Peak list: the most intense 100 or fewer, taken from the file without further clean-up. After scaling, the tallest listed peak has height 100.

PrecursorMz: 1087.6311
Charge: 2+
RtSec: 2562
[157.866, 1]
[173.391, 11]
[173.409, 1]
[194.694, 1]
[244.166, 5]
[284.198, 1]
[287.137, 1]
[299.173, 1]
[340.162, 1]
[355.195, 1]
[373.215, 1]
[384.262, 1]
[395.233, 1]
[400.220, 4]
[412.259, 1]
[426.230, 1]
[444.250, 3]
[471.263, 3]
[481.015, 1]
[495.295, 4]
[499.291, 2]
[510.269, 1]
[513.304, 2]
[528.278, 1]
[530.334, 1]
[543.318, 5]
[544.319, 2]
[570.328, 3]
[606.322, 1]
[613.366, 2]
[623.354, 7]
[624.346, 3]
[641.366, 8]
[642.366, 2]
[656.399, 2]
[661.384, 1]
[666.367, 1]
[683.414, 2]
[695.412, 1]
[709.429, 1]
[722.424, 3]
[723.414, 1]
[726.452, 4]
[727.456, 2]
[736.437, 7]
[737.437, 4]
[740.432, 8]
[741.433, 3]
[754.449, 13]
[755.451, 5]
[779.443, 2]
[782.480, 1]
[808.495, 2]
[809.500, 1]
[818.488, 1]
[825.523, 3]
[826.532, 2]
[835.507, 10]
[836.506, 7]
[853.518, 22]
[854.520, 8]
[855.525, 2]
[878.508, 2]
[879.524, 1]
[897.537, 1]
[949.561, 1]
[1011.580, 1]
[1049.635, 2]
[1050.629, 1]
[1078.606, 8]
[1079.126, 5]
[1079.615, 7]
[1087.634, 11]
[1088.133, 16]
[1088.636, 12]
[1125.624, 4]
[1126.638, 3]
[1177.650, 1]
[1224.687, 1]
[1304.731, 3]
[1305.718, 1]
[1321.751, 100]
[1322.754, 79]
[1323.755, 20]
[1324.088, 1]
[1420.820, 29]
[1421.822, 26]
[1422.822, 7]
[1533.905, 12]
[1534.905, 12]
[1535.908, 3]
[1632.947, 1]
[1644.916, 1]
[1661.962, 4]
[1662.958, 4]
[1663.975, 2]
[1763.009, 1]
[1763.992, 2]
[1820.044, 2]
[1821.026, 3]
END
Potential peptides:
#1 LGLAGTQIVPVNNGALIVAEPK (near certain)
Calculated mass: 2173.2471 Da
Precursor error: +0.3 ppm
Intensity explained: 85%
Bond coverage: 16 of 21
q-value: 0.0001
Protein match: Uncharacterized protein (FEAC_30370, A0A0D8FPM5)
Order not shown by the fragments: L1-L3, G14-L16, P21-K22
Peaks accounted for: [(1321.75, "y13"), (1322.75, "y13 M+1"), (1420.82, "y14"), (1421.82, "y14 M+1"), (853.52, "b9"), (1323.76, "y13 M+2"), (1088.13, "prec++ M+1"), (754.45, "b8"), (1088.64, "prec++ M+2"), (1533.91, "y15"), (1534.91, "y15 M+1"), (1087.63, "prec++"), (835.51, "b9-H2O"), (854.52, "b9 M+1"), (641.37, "b7"), (1422.82, "y14 M+2"), (623.35, "b7-H2O"), (736.44, "b8-H2O"), (836.51, "b9-H2O M+1"), (755.45, "b8 M+1"), (543.32, "y5"), (244.17, "y2"), (1079.13, "prec-NH3++"), (1661.96, "y16"), (1662.96, "y16 M+1"), (1125.62, "y11"), (737.44, "b8-H2O M+1"), (495.30, "b6-H2O"), (726.45, "a8"), (400.22, "internal GTQI"), (1535.91, "y15 M+2"), (444.25, "y4"), (1304.73, "y13-NH3"), (624.35, "b7-NH3"), (825.52, "a9"), (513.30, "b6"), (642.37, "b7 M+1"), (656.40, "y6"), (544.32, "y5 M+1"), (613.37, "a7"), (826.53, "a9 M+1"), (1049.64, "b11"), (855.53, "b9 M+2"), (1820.04, "y18"), (727.46, "a8 M+1"), (412.26, "b5"), (897.54, "y9"), (879.52, "y9-H2O"), (1644.92, "y16-NH3"), (284.20, "b3"), (661.38, "y13++"), (1224.69, "y12"), (1011.58, "y10"), (287.14, "internal GTQ"), (426.23, "y4-H2O"), (1763.01, "y17"), (1050.63, "b11 M+1"), (384.26, "a5"), (355.20, "y3-H2O"), (373.22, "y3"), (299.17, "internal GLAG")]

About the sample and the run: Organism(s): Ferrimicrobium acidiphilum DSM 19497. The sample: run type: fraction series; strain: DSM 19497; material: cells; fraction: basic reverse phase fraction 02. Enzyme used for proteolysis: trypsin. Instrument and fragmentation method: Orbitrap Fusion, HCD.